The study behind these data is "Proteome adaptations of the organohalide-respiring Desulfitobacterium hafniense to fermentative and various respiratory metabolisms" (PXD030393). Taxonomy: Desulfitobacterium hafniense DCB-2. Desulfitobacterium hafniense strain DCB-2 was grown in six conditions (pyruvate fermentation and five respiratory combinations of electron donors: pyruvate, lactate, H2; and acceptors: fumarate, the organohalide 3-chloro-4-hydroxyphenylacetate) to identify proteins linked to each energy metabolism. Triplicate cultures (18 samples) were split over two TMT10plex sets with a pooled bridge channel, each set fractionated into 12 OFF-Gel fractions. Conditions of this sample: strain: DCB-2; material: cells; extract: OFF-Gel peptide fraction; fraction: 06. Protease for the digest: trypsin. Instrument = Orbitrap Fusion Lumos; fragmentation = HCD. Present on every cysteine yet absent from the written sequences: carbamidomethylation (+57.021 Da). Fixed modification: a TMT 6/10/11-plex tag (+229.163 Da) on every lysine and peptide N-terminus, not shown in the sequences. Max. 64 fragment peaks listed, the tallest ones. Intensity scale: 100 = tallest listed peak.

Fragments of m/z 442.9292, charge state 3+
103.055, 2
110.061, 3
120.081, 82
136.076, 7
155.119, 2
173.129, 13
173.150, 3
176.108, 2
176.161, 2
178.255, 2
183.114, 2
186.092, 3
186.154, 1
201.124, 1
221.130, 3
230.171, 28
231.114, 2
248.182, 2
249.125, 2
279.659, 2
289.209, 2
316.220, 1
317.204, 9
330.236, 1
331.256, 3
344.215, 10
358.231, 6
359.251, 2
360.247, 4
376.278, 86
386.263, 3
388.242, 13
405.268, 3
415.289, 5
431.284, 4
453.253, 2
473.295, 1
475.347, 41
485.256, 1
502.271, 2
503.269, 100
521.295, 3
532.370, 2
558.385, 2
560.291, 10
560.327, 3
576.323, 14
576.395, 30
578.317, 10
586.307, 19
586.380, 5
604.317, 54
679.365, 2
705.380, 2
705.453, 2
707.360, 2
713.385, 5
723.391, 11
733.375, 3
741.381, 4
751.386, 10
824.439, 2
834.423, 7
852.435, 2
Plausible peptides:
- SADTFTVK (prob. 99%)
Modified residues: only the fixed ones; Theoretical neutral mass: 1325.7597 Da; Mass error: +4.6 ppm; Explained intensity: 82%; Backbone bonds with an ion: 7 of 7; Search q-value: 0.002; Taxon: Desulfitobacterium hafniense; Specificity: one end was not made by the enzyme; Residues whose order the peaks leave open: none
Peak labels: b3 at 503.269; y1 at 376.278; F immonium at 120.081; b4 at 604.317; y2 at 475.347; y3 at 576.395; whole tag at 230.171; b4-H2O at 586.307; a4 at 576.323; internal TV-CO at 173.129; b2 at 388.242; a5 at 723.391; b5 at 751.386; b1 at 317.204; b6-H2O at 834.423; a2 at 360.247; internal TF-CO at 221.130; b5-H2O at 733.375; y3-H2O at 558.385; a1 at 289.209; y4-H2O at 705.453; internal TF-H2O at 231.114; y1-NH3 at 359.251; internal TV-H2O at 183.114; b6 at 852.435; a6 at 824.439; internal TF at 249.125; internal TV at 201.124; b3-H2O at 485.256